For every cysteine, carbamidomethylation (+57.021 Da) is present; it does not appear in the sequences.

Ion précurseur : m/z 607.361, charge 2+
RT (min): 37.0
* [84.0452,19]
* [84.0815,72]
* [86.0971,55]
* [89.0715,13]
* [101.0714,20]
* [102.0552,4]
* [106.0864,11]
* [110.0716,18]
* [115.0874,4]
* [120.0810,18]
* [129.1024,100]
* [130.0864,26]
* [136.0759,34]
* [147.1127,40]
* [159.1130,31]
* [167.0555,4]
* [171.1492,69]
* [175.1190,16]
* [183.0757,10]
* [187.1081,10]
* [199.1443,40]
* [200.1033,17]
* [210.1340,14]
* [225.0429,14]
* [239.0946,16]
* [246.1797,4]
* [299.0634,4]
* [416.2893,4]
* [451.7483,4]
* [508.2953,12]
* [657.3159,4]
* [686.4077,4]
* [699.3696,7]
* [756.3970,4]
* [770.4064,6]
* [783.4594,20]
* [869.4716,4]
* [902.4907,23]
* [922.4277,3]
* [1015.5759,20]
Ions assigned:
* 147.1127 = y1 +K
* 246.1797 = y2 +V
* 416.2893 = y4 +VA
* 902.4907 = y9
* 451.7483 = y9^2+
* 1015.5759 = y10 +L
* 508.2953 = y10^2+
* 199.1443 = b2 +VV
* 129.1024 = y1-H2O
* 130.0864 = y1-NH3
* 171.1492 = a2
* 84.0452 = imm E-H2O
* 84.0815 = imm K-NH3
* 86.0971 = imm L/I
* 102.0552 = imm E
Rank 1: VVLGDGKEVAVK
Estimated probability: 90%
Modified residues: none | Formula: C54H96N14O17 | Theoretical neutral mass: 1212.7078 Da | Matched intensity: 62% | Backbone bonds with an ion: 5 of 11 | Precursor neutral mass: 1212.707 Da

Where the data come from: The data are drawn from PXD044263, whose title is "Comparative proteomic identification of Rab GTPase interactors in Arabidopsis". The sample was obtained from Arabidopsis thaliana. The sample: strain: Col-0; material: roots; treatment: naphthyl acetic acid; dose: 5 µM; time: 3 days after treatment (17 days growth); medium: 0.3x Murashige and Skoog, 1% sucrose, liquid; extract: anti-GFP co-immunoprecipitation of crosslinked microsomes. Proteolysis: trypsin. Instrument used: Q Exactive.